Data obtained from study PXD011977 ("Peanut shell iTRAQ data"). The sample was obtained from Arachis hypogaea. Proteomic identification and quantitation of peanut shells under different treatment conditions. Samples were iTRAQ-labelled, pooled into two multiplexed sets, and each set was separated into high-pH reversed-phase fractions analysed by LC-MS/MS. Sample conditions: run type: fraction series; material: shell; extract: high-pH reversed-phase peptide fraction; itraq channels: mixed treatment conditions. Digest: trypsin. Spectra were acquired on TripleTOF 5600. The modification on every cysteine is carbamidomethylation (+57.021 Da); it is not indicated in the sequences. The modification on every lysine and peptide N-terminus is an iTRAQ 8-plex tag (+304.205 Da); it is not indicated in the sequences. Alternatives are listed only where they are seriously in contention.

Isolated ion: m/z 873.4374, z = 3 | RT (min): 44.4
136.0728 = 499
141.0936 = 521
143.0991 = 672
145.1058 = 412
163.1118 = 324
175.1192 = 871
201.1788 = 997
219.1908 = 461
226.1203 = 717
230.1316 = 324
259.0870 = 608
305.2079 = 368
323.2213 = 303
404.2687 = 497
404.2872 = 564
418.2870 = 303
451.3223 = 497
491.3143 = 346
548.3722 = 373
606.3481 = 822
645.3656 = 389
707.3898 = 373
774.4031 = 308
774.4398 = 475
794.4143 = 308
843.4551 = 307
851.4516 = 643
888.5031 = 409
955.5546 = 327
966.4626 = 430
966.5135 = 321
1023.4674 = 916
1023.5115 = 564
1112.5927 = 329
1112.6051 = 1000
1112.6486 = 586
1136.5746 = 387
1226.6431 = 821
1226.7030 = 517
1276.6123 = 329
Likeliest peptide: VSDTSGNGLASVNPQLEELLDR (99%)
Elemental formula: C103[13C]7H184N31[15N]O41
Theoretical neutral mass: 2617.3502 Da
Explained intensity: 30%
Bonds covered: 11 of 21
Protein: CCHC-type domain-containing protein (Ahy_B04g070039, A0A444ZEA5)
Precursor neutral mass: 2617.290 Da
Assignments: 175.1192 [y1] | 404.2872 [b1] | 491.3143 [b2] | 606.3481 [b3] | 645.3656 [y5] | 707.3898 [b4] | 774.4031 [y6] | 794.4143 [b5] | 851.4516 [b6] | 1112.5927 [y9] | 1226.6431 [y10] | 1276.6123 [b11-NH3]